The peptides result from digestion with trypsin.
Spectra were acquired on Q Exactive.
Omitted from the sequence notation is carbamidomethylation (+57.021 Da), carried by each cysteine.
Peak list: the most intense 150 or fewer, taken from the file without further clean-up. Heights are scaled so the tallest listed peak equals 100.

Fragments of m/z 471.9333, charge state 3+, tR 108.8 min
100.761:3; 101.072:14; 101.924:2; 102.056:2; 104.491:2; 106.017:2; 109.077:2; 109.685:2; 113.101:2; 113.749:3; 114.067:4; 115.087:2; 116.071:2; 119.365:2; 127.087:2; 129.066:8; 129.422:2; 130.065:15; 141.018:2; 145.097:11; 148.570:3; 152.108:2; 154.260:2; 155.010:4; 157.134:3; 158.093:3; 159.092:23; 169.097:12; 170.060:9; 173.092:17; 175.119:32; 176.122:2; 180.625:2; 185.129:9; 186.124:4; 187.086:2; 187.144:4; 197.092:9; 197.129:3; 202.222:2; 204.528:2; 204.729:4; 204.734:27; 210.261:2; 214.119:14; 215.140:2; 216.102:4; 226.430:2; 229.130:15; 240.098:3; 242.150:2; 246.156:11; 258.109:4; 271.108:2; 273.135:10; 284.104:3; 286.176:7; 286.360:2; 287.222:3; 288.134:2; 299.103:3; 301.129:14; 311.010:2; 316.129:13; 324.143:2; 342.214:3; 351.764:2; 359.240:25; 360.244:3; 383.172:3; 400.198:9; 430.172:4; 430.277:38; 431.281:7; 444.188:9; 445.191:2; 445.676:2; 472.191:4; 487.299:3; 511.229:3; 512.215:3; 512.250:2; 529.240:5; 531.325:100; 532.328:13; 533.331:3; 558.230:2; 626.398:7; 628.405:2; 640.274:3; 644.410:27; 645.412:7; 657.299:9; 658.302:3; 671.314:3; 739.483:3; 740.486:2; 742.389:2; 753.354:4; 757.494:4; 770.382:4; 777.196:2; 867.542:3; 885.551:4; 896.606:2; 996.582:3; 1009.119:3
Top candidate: VNWEQLLTAIAR [confident]
Calculated monoisotopic mass: 1412.7776 Da
Matched intensity: 76%
Bonds covered: 10 of 11
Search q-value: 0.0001
Peaks accounted for: Imm-Q (101.072) | Imm-E (102.056) | internal-TA-28 (145.097) | internal-AI-28 (157.134) | y_1-17 (158.093) | Imm-W (159.092) | internal-TA (173.092) | y_1 (175.119) | y_1 iso1 (176.122) | internal-AI (185.129) | a_2 (186.124) | internal-LT-28 (187.144) | b_2-17 (197.092) | internal-LT-18 (197.129) | b_2 (214.119) | internal-LT (215.140) | y_2-17 (229.130) | internal-EQ-18 (240.098) | internal-QL (242.150) | y_2 (246.156) | internal-EQ (258.109) | internal-NW-28 (273.135) | internal-LTA (286.176) | internal-WE-28 (288.134) | internal-NW (301.129) | internal-WE (316.129) | y_3-17 (342.214) | y_3 (359.240) | y_3 iso1 (360.244) | b_3-17 (383.172) | b_3 (400.198) | internal-NWE (430.172) | y_4 (430.277) | y_4 iso1 (431.281) | internal-WEQ (444.188) | internal-WEQ iso1 (445.191) | b_4-18 (511.229) | b_4-17 (512.215) | b_4 (529.240) | y_5 (531.325) | y_5 iso1 (532.328) | y_5 iso2 (533.331) | internal-NWEQ (558.230) | y_6-18 (626.398) | b_5-17 (640.274) | y_6 (644.410) | y_6 iso1 (645.412) | b_5 (657.299) | b_5 iso1 (658.302) | y_7-18 (739.483) | y_7-18 iso1 (740.486) | a_6 (742.389) | b_6-17 (753.354) | y_7 (757.494) | b_6 (770.382) | y_8-18 (867.542) | y_8 (885.551) | y_9-18 (996.582)